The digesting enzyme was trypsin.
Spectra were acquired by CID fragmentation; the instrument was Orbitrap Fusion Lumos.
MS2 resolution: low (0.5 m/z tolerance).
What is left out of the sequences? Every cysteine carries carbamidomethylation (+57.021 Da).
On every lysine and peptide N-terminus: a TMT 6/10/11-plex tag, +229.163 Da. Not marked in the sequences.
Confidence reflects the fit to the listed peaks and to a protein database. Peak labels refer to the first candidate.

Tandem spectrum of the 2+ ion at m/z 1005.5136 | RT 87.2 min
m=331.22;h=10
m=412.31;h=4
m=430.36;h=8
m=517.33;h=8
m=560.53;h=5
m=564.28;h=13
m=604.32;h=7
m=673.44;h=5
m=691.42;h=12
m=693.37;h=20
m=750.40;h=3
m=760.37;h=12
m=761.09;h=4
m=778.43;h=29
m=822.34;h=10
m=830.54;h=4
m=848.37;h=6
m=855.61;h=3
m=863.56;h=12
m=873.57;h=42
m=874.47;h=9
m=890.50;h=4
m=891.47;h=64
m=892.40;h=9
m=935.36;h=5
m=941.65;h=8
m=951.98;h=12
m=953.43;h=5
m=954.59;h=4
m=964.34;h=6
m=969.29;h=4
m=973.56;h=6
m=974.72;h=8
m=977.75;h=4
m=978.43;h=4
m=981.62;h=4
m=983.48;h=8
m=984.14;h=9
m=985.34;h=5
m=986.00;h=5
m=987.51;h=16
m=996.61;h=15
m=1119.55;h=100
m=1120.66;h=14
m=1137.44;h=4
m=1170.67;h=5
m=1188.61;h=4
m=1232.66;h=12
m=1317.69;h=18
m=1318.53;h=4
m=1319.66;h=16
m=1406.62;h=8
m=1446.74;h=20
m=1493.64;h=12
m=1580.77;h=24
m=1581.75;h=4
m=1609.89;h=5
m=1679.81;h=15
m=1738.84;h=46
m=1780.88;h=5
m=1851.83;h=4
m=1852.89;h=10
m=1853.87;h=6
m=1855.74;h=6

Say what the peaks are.
564.28: y(4)
693.37: y(5)
822.34: y(6)
935.36: y(7)
1119.55: y(9)
560.53: y(9)++
1232.66: y(10)
1319.66: y(11)
1406.62: y(12)
1493.64: y(13)
1580.77: y(14)
1679.81: y(15)
331.22: b(1)
430.36: b(2)
517.33: b(3)
604.32: b(4)
691.42: b(5)
778.43: b(6)
891.47: b(7)
1188.61: b(10)
1317.69: b(11)
1446.74: b(12)
1609.89: b(13)
1738.84: b(14)
412.31: b(2)-H2O
673.44: b(5)-H2O
760.37: b(6)-H2O
873.57: b(7)-H2O
1170.67: b(10)-H2O
750.40: a(6)
863.56: a(7)
996.61: precursor-H2O++
874.47: b(7)-H2O iso1
892.40: b(7) iso1
1120.66: y(9) iso1
1318.53: b(11) iso1
1581.75: y(14) iso1

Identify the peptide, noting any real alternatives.
TVSSSSLPSLEEYEPR
Confidence: firm, 99%
Competing matches: none in contention

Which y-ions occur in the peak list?
y4, y5, y6, y7, y9, y10, y11, y12, y13, y14 and y15.

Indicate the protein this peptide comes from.
Probable helicase with zinc finger domain (HELZ, P42694), residues 1736 to 1751.

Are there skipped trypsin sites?
No site was missed.